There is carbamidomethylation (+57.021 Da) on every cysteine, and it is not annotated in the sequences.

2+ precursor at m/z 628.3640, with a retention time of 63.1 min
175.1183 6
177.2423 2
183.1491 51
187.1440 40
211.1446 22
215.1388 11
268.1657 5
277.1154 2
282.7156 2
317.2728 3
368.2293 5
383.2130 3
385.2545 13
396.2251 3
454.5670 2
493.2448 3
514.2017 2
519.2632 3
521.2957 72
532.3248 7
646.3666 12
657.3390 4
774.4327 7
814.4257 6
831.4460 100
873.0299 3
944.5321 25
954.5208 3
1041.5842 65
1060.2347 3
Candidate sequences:
* TLPIGQNFPIR 99%
Elemental formula: C58H94N16O15
Theoretical neutral mass: 1254.7085 Da
Precursor mass error: +4.0 ppm
Matched intensity: 93%
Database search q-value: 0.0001
Species: Mus musculus
Measured neutral mass: 1254.713 Da
Order not fixed by the main ion series: T1-L2, P9-I10
Peak identities: y1 175.1183, LP-CO internal 183.1491, a2 187.1440, LP internal 211.1446, b2 215.1388, PIG internal 268.1657, y3-NH3 368.2293, y3 385.2545, PIGQ internal 396.2251, y9(2+) 521.2957, y4 532.3248, y5 646.3666, PIGQNF internal 657.3390, y6 774.4327, y7-NH3 814.4257, y7 831.4460, y8 944.5321, y9 1041.5842

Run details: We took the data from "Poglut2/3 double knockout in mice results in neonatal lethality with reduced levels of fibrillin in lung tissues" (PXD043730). Organism: Mus musculus. Proteins were cut into peptides with trypsin. Precursors were fragmented using HCD; instrument: Q Exactive.